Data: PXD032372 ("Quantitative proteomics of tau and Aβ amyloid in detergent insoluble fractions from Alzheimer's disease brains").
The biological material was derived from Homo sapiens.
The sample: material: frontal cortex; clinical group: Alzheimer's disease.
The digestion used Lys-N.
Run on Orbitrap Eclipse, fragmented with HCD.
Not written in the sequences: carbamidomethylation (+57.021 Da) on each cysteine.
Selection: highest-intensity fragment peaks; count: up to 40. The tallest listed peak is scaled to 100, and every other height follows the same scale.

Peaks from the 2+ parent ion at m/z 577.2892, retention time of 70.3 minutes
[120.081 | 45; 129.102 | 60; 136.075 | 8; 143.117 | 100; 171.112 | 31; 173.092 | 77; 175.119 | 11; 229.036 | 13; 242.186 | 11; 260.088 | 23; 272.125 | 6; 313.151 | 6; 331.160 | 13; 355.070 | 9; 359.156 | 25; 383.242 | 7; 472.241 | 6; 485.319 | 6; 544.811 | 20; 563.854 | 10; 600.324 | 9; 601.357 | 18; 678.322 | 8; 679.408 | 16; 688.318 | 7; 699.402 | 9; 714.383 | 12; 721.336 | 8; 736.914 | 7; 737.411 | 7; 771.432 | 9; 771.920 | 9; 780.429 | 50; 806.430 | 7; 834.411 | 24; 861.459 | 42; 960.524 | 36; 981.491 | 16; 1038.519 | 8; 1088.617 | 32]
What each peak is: 173.09 y2 +GP, 721.34 b6, 834.41 b7 +L, 981.49 b8 +F, 1038.52 b9 +G, 806.43 a7, 120.08 imm. F, 136.08 imm. Y
Call: KPCYATLFGP
Certainty: 90%
Elemental formula: C54H80N12O14S
Calculated monoisotopic mass: 1152.5638 Da
Share of listed intensity explained: 23%
Protein match: Cysteine-rich protein 2 (CRIP2, P52943)
Location: 55-64
Protein's organism: Homo sapiens
Order taken from the database: K1-T6